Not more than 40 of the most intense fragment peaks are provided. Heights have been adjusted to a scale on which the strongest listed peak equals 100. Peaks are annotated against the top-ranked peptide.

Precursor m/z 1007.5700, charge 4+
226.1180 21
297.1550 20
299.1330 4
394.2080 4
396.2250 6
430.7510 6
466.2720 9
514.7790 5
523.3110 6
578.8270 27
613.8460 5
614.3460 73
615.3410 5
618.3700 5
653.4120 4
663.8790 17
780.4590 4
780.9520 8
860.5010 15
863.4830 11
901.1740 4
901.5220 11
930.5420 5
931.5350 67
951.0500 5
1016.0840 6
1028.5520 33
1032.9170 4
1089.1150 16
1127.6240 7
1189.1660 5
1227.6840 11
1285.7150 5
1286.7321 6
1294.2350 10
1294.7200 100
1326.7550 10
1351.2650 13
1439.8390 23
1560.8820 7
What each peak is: 226.12 PQ internal, 297.16 APQ internal, 299.13 PNS internal, 396.23 PQAV internal, 514.78 y6^2, 618.37 b3, 653.41 y3, 780.46 y8^2, 860.50 b5, 863.48 y17^3, 901.17 y18^3, 901.52 y10^2, 931.54 b6, 951.05 y11^2, 1028.55 y6, 1032.92 y22^3, 1089.12 y13^2, 1127.62 y7, 1189.17 y15^2, 1227.68 b9, 1285.72 y17-18^2, 1294.72 y17^2, 1326.76 b10, 1351.27 y18^2, 1439.84 b11
Peptide call: [iTRAQ8plex]-AIEIEAPQAVLPNSIFEVEIK[iTRAQ8plex]VPYDTTK[iTRAQ8plex] (confidence 0.99)
Mods: an iTRAQ 8-plex tag on the N-terminus, an iTRAQ 8-plex tag on K21 and an iTRAQ 8-plex tag on K28; Formula: C164[13C]21H300N41[15N]3O54; Error: -4.7 ppm; Explained intensity: 68%; Cleavages seen: 14 of 27; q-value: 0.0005; Source protein: Cytochrome f (petA, A0T0C9); Protein's organism: Phaeodactylum tricornutum; Neutral mass: 4026.251 Da

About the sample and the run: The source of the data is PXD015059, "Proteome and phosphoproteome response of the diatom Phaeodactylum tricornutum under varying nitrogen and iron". The sample was sourced from Phaeodactylum tricornutum. Conditions of this sample: material: cells. Proteins were cut into peptides with trypsin. Note that the instrument was LTQ Orbitrap Velos.